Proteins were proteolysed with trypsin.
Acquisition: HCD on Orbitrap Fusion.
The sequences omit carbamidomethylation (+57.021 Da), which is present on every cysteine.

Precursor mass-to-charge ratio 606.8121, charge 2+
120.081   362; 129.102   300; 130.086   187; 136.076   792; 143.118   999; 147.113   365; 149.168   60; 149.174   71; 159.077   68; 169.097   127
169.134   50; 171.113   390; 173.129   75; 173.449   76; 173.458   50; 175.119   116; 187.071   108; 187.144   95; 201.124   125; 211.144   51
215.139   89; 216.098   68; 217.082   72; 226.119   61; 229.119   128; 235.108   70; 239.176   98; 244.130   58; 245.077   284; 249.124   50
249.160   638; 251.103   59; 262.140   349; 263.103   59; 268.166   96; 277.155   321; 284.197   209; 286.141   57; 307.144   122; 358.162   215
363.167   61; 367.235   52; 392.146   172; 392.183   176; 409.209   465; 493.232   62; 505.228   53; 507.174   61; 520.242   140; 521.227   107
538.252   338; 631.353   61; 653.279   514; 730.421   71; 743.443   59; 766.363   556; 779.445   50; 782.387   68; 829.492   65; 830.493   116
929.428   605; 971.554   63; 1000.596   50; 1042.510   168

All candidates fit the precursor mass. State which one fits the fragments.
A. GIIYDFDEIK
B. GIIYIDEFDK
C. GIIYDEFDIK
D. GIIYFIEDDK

B, peptide GIIYIDEFDK. In terms of matched b and y ions, the counts are 6 for A, 10 for B, 6 for C and 7 for D.

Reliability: near certain
Assigned peaks: 143.12 (a2+) | 136.08 (immonium Y) | 249.16 (int(IY-CO)) | 929.43 (y7+) | 766.36 (y6+) | 653.28 (y5+) | 409.21 (y3+) | 171.11 (b2+) | 147.11 (y1+) | 120.08 (immonium F) | 262.14 (y2+) | 538.25 (y4+) | 277.16 (int(IY)) | 129.10 (y1-H2O+) | 245.08 (int(DE)) | 358.16 (int(IDE)) | 284.20 (b3+) | 130.09 (y1-NH3+) | 392.18 (y3-NH3+) | 392.15 (int(DEF)) | 1042.51 (y8+) | 520.24 (y4-H2O+) | 229.12 (int(ID)) | 201.12 (int(ID-CO)) | 521.23 (y4-NH3+) | 217.08 (int(DE-CO)) | 235.11 (int(FD-CO)) | 507.17 (int(DEFD)) | 263.10 (int(FD)) | 244.13 (y2-H2O+) | 505.23 (int(IDEF))